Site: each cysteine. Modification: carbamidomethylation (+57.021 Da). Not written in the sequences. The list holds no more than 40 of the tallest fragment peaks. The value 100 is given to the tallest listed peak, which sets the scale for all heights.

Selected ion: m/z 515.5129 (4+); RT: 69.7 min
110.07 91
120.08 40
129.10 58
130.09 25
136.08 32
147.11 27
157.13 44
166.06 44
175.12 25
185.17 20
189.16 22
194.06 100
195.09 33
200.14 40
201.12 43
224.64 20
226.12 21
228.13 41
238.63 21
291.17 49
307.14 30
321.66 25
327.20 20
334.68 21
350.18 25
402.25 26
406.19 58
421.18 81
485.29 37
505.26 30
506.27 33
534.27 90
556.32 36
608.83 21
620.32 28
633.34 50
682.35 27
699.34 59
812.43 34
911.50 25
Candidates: {"PQIHGYDLK(gg)CLAM(ox)INR": 0.65}
Neutral mass: 2058.022 Da
Interpreted peaks:
110.07 → H immonium
136.08 → Y immonium
175.12 → y1
226.12 → b2
238.63 → b4²⁺
402.25 → y3
406.19 → b7²⁺
485.29 → y4-CH4SO
556.32 → y5-CH4SO
620.32 → y5
682.35 → y10²⁺

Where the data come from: The biological material was derived from Homo sapiens. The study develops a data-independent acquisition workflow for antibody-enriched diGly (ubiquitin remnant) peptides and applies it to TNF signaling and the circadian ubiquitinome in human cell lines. Sample details: strain: U2OS; material: cells; treatment: MG132 (proteasome inhibitor); dose: 10 µM; time: 4 h; medium: DMEM with 10% fetal bovine serum; extract: diGly (K-ε-GG) antibody enrichment; fraction: pool P1. The sample was digested using trypsin. Which instrument and fragmentation? Q Exactive and HCD.